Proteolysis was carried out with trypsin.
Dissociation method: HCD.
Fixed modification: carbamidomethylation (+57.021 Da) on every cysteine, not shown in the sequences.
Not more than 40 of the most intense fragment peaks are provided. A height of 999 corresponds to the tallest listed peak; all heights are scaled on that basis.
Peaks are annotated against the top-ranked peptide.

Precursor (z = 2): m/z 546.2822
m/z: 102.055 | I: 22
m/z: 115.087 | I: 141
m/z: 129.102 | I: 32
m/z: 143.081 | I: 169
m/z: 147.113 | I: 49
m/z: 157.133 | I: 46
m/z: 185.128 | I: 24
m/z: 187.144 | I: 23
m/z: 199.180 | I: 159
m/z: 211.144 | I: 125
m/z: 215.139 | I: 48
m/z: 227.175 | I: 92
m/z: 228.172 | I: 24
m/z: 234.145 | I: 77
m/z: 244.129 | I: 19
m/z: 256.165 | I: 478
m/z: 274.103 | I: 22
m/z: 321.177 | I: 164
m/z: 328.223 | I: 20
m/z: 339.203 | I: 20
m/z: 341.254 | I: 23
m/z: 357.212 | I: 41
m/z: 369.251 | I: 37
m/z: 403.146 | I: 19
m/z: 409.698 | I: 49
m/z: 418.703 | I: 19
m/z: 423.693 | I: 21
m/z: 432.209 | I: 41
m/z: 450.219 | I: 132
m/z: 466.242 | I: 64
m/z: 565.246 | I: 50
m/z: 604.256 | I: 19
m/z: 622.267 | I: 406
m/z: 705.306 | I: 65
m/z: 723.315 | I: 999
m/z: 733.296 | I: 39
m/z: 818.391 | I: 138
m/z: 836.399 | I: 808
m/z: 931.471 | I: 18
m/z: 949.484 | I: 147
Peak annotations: 102.055 [imm E], 115.087 [a2], 129.102 [y1-H2O], 143.081 [b2], 147.113 [y1], 157.133 [AI-CO internal], 185.128 [AI internal], 187.144 [LT-CO internal], 199.180 [IL-CO internal], 215.139 [LT internal], 227.175 [IL internal], 228.172 [a3], 234.145 [y2], 256.165 [b3], 274.103 [TGD internal], 321.177 [y3], 328.223 [ILT internal], 341.254 [a4], 369.251 [b4], 403.146 [TGDE internal], 409.698 [y8-H2O++], 418.703 [y8++], 432.209 [y4-H2O], 450.219 [y4], 466.242 [y9-H2O++], 565.246 [y5], 604.256 [y6-H2O], 622.267 [y6], 705.306 [y7-H2O], 723.315 [y7], 818.391 [y8-H2O], 836.399 [y8], 931.471 [y9-H2O], 949.484 [y9]
Proposed peptide: AAILTGDESSK - 99%
Modifications: none
Chemical formula: C45H78N12O19
Calculated monoisotopic mass: 1090.5506 Da
Mass error: -0.7 ppm
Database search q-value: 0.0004
Observed mass: 1090.550 Da
Order taken from the database: none